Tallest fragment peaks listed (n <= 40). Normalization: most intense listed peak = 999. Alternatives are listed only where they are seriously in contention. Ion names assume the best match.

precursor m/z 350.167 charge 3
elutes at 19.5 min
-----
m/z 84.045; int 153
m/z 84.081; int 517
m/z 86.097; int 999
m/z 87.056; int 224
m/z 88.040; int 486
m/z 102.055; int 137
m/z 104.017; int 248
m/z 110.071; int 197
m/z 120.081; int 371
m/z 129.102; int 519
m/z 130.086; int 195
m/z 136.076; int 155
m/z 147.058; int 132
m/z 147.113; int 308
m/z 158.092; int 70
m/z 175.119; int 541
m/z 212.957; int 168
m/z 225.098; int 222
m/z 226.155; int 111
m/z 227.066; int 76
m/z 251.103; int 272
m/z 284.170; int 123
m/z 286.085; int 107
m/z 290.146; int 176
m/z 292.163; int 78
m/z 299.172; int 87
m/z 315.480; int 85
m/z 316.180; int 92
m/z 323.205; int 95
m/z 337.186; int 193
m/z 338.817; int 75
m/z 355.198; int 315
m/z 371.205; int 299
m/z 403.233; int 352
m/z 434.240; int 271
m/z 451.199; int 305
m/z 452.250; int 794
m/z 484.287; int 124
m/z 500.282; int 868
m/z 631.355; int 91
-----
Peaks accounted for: 147.113 y1 +K; 284.170 y2 +H; 371.205 y3 +S; 484.287 y4 +L; 631.355 y5 +F; 316.180 y5++; 129.102 y1-H2O; 130.086 y1-NH3; 227.066 b2-NH3; 87.056 a1; 84.045 immonium E-H2O; 84.081 immonium K-NH3; 86.097 immonium L/I; 102.055 immonium E; 110.071 immonium H; 120.081 immonium F
Possible identities:
- NEC(+71.04)FLSHK - confident
Modifications: propionamide on C3; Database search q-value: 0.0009; Protein match: Albumin (ALB, P02769); Location: 123-130; Order taken from the database: N1-C3

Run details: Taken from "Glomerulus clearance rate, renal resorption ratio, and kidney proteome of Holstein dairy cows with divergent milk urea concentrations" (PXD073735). Sampled organism(s): Bos taurus. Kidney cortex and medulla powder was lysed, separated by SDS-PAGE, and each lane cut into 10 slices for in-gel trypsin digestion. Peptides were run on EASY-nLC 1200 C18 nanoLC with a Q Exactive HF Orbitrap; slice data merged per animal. Cleavage enzyme: trypsin. Run on Q Exactive HF.